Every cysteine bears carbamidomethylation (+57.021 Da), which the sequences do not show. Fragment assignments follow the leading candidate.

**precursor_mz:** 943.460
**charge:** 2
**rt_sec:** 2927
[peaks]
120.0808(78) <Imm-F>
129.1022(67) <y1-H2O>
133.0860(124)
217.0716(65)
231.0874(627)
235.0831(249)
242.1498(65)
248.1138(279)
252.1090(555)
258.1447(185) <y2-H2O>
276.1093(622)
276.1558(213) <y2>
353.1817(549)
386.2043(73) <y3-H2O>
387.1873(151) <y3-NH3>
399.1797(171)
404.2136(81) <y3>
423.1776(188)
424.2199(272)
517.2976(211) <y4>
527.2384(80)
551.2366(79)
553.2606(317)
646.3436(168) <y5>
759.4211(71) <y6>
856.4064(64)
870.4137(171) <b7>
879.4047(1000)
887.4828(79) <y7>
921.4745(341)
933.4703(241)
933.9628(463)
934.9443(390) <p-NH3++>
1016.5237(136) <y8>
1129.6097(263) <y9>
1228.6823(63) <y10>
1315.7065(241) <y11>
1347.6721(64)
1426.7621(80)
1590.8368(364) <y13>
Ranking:
1. [+43.0058]-N[+0.9840]HFQSVLEQLELQEK: 80%

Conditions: The sample material stems from Homo sapiens. Proteins were proteolysed with trypsin. Fragmented using HCD.